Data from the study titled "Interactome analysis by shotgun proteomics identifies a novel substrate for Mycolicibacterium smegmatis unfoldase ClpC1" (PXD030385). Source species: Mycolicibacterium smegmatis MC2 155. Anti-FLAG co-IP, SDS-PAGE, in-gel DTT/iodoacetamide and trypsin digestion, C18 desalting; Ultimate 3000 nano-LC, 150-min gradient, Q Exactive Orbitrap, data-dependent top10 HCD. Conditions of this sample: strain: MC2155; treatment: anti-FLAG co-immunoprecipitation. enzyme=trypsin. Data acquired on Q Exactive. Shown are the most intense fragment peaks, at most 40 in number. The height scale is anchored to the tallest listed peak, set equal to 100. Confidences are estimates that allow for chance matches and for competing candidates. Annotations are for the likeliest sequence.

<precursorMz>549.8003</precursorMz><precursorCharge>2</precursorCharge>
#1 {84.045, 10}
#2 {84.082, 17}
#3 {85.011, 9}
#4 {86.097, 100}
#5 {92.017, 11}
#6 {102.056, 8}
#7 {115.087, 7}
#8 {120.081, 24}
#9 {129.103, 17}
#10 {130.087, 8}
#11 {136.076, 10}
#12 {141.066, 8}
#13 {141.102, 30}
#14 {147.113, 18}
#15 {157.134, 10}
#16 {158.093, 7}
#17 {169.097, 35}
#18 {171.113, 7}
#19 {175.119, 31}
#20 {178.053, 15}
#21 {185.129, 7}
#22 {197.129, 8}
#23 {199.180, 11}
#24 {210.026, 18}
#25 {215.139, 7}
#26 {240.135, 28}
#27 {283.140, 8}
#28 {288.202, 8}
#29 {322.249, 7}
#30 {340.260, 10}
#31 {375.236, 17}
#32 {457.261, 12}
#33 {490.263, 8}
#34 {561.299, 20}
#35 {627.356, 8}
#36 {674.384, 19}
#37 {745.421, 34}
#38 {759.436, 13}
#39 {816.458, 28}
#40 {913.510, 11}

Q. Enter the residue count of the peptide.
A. Peptide length = 12 residues.

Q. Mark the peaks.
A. 175.119 = y(1)+ +R, 288.202 = y(2)+ +I, 375.236 = y(3)+ +S, 490.263 = y(4)+ +D, 561.299 = y(5)+ +A, 674.384 = y(6)+ +L, 745.421 = y(7)+ +A, 816.458 = y(8)+ +A, 913.510 = y(9)+ +P, 457.261 = y(9)++, 283.140 = b(4)+, 158.093 = a(3)+, 141.102 = int(AP-CO), 157.134 = int(AL-CO), 169.097 = int(AP), 185.129 = int(AL), 240.135 = int(APA), 86.097 = L/I immonium

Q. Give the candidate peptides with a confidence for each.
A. GGAPAALADSIR
Confidence: confident
Close rivals: none close

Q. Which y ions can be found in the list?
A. y1, y2, y3, y4, y5, y6, y7, y8 and y9.

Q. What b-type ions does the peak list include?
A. b4.

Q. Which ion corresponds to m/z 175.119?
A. It is y(1)+ at m/z 175.119: the last residue (R), charge 1+.